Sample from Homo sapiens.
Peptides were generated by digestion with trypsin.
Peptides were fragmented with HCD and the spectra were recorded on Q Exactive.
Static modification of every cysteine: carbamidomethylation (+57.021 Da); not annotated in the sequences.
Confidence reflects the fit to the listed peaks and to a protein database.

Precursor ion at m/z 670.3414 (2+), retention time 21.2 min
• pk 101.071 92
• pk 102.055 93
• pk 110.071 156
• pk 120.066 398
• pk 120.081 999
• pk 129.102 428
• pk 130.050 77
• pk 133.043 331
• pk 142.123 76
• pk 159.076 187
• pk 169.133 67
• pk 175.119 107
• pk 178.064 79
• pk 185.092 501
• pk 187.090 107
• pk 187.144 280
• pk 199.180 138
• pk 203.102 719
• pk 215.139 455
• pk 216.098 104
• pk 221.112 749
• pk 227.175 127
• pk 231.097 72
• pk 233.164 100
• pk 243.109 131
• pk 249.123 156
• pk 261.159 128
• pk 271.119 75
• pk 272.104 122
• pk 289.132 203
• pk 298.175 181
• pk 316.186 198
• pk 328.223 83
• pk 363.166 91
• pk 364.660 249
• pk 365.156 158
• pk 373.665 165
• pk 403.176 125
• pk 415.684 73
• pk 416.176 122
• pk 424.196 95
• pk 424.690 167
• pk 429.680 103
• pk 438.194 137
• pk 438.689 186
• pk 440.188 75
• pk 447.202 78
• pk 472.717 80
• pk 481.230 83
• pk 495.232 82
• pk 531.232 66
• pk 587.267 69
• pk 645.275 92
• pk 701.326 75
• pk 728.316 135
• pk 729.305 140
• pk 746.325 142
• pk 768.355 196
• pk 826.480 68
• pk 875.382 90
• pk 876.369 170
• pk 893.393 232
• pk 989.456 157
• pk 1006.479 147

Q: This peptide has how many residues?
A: 11 residues long.

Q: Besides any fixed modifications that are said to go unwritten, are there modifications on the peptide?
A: None.

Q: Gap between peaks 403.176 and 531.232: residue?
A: The observed gap, 128.056, agrees with the residue mass of glutamine (Q), 128.059.

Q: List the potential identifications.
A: CKNQNTFLLTT (99%)

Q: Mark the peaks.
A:
120.081	F immonium
221.112	y2
203.102	y2-H2O
215.139	int(LT)
120.066	y1
133.043	a1
187.144	int(LT-CO)
364.660	b6-H2O++
893.393	b7
289.132	b2
316.186	y3-H2O
438.689	b7-NH3++
876.369	b7-NH3
373.665	b6++
365.156	b6-NH3++
989.456	b8-NH3
249.123	int(TF)
1006.479	b8
746.325	b6
729.305	b6-NH3
199.180	int(LL-CO)
438.194	b7-H2O++
728.316	b6-H2O
243.109	int(NQ)
261.159	int(FL)
227.175	int(LL)
403.176	b3
272.104	b2-NH3
216.098	int(NT)
233.164	int(FL-CO)
102.055	y1-H2O
645.275	b5
101.071	Q immonium
363.166	int(NTF)
875.382	b7-H2O
328.223	int(LLT)
495.232	b8-NH3++
447.202	b7++
271.119	b2-H2O
531.232	b4

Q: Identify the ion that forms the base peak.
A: For m/z 120.081, the assignment is F immonium: the immonium ion of phenylalanine.

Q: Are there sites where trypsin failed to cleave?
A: 1 found, after K2.

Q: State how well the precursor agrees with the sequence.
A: The error is +6.0 ppm relative to the theoretical m/z of 670.3374.